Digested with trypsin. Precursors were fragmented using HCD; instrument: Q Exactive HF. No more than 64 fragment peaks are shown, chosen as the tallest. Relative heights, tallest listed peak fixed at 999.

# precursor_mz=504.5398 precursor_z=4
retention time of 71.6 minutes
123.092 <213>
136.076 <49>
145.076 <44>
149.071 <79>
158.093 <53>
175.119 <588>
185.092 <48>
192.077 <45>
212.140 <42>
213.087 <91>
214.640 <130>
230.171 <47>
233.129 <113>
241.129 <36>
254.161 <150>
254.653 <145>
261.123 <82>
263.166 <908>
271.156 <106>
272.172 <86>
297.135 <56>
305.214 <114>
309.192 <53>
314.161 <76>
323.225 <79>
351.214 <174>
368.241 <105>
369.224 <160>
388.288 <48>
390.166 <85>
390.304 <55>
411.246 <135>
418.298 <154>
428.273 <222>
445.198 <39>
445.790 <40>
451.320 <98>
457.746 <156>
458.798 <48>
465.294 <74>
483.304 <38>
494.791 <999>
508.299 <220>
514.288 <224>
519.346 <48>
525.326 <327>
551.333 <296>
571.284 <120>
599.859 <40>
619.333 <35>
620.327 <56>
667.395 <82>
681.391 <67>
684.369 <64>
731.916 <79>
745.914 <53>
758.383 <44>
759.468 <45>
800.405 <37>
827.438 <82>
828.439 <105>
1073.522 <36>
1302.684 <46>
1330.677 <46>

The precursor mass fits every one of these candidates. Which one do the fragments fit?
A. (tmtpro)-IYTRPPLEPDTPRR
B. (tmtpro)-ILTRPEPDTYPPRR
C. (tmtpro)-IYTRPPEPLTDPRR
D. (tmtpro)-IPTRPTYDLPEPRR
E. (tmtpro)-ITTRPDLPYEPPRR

E. In terms of matched b and y ions, the counts are 4 for A, 7 for B, 4 for C, 5 for D and 15 for E.

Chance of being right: 99%
Peak labels: 136.076 (immonium Y) | 158.093 (y1-NH3) | 175.119 (y1) | 185.092 (int(PD-CO)) | 213.087 (int(PD)) | 214.640 (y3^2) | 233.129 (int(PY-CO)) | 254.161 (int(RP)) | 254.653 (y4-NH3^2) | 261.123 (int(PY)) | 263.166 (y4^2) | 305.214 (tag ion) | 351.214 (int(PPR)) | 390.166 (int(PYE)) | 390.304 (a1) | 411.246 (y3-NH3) | 418.298 (b1) | 428.273 (y3) | 457.746 (y7^2) | 494.791 (b6^2) | 508.299 (y4-NH3) | 514.288 (y8^2) | 519.346 (b2) | 525.326 (y4) | 551.333 (b7^2) | 599.859 (b8^2) | 620.327 (y10^2) | 681.391 (b9^2) | 745.914 (b10^2) | 759.468 (b4-NH3) | 800.405 (y6-NH3)